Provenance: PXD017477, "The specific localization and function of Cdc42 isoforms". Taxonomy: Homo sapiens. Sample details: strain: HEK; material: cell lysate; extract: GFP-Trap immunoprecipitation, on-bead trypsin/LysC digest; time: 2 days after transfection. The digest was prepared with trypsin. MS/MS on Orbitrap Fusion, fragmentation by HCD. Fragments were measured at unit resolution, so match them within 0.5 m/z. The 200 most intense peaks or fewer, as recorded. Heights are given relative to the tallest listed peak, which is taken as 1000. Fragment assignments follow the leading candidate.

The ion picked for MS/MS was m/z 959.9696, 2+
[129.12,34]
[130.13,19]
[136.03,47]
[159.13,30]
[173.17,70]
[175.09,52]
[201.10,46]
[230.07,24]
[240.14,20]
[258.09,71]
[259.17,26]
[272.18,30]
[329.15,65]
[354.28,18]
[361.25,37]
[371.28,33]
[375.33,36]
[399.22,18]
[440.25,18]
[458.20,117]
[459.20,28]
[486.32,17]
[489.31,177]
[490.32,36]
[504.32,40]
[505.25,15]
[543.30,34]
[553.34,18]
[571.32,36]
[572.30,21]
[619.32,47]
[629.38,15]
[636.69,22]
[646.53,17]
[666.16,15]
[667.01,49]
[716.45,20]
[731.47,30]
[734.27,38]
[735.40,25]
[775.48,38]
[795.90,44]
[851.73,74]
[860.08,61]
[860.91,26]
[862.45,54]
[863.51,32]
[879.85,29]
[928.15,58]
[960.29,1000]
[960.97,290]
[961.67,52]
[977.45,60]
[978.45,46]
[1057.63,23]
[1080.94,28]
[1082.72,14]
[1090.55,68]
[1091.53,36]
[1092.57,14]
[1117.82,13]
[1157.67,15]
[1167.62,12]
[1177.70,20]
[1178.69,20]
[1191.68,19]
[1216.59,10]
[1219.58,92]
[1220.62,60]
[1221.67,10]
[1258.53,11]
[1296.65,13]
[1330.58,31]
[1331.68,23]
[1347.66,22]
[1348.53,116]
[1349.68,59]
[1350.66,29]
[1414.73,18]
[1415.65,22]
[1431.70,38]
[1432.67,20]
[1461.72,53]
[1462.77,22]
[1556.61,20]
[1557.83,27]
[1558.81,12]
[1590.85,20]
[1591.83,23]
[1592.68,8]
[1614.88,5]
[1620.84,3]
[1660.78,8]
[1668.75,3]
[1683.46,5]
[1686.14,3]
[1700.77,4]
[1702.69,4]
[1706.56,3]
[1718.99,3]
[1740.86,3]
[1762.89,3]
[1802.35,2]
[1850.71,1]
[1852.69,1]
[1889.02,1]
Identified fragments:
y1 +R: 175.09
y3 +SL: 375.33
y4 +E: 504.32
y5 +D: 619.32
y6 +D: 734.27
y7 +K: 862.45
y8 +D: 977.45
y8++: 489.31
y9 +L: 1090.55
y10 +E: 1219.58
y11 +Q[+0.9840]: 1348.53
y12 +I: 1461.72
y12++: 731.47
y13 +E: 1590.85
y13++: 795.90
y14++ +Q: 860.08
b2 +SI: 201.10
b3 +Q: 329.15
b4 +E: 458.20
b5 +I: 571.32
b9: 1057.63
b12 +KDD: 1415.65
y4-H2O: 486.32
y11-H2O: 1330.58
y14-H2O: 1700.77
b4-H2O: 440.25
b5-H2O: 553.34
b10-H2O: 1167.62
b14-NH3: 1614.88
a2: 173.17
a5: 543.30
b4 iso1: 459.20
y4 iso1: 505.25
y7 iso1: 863.51
y8 iso1: 978.45
y9 iso1: 1091.53
y10 iso1: 1220.62
y11 iso1: 1349.68
y12 iso1: 1462.77
y13 iso1: 1591.83
Putative peptide: SIQEIQ[+0.9840]ELDKDDESLR, fairly confident
Monoisotopic mass: 1917.9167 Da | Precursor error: +4.1 ppm | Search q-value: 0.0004 | Protein match: Rho GDP-dissociation inhibitor 1 (ARHGDIA, P52565) | Location: 34-49 | Organism: Homo sapiens | Neutral mass: 1917.925 Da